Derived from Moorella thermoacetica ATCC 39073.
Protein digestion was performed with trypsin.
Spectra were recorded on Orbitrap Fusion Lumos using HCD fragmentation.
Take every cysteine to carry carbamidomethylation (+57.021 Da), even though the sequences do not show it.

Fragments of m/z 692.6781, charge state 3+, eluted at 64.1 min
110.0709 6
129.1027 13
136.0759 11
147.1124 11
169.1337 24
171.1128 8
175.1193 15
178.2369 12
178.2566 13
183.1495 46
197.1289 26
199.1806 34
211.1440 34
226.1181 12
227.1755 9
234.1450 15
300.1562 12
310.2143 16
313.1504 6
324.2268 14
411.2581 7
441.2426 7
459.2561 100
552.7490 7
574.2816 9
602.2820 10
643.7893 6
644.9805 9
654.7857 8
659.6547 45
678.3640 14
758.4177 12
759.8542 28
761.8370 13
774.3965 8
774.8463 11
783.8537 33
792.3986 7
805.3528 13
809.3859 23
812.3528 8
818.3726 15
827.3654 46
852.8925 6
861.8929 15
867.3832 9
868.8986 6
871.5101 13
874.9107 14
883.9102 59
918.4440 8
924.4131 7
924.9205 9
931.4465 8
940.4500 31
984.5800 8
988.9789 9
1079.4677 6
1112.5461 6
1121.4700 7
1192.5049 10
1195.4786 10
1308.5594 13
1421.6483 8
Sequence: VPIISPSATSPDVTVDPQSK and a calcium ion in place of two protons (+37.947 Da), position not fixed by the fragments, probability 90%
Observed mass: 2075.012 Da
What each peak is:
110.0709 6 ?
129.1027 13 y1-H2O
136.0759 11 ?
147.1124 11 y1
169.1337 24 a2
171.1128 8 ?
175.1193 15 ?
178.2369 12 ?
178.2566 13 ?
183.1495 46 int(PI-CO)
197.1289 26 b2
199.1806 34 int(II-CO)
211.1440 34 int(PI)
226.1181 12 int(PQ)
227.1755 9 int(II)
234.1450 15 y2
300.1562 12 ?
310.2143 16 b3
313.1504 6 int(PQS)
324.2268 14 int(PII)
411.2581 7 int(PIIS)
441.2426 7 y4-H2O
459.2561 100 y4
552.7490 7 ?
574.2816 9 y5
602.2820 10 ?
643.7893 6 ?
644.9805 9 ?
654.7857 8 ?
659.6547 45 y19+++
678.3640 14 ?
758.4177 12 ?
759.8542 28 ?
761.8370 13 ?
774.3965 8 y7
774.8463 11 y15-H2O++
783.8537 33 y15++
792.3986 7 ?
805.3528 13 ?
809.3859 23 ?
812.3528 8 ?
818.3726 15 y16-H2O++
827.3654 46 y16++
852.8925 6 ?
861.8929 15 ?
867.3832 9 ?
868.8986 6 ?
871.5101 13 ?
874.9107 14 y17-H2O++
883.9102 59 y17++
918.4440 8 ?
924.4131 7 ?
924.9205 9 ?
931.4465 8 y18-H2O++
940.4500 31 y18++
984.5800 8 ?
988.9789 9 y19++
1079.4677 6 ?
1112.5461 6 ?
1121.4700 7 ?
1192.5049 10 y11-H2O
1195.4786 10 ?
1308.5594 13 ?
1421.6483 8 ?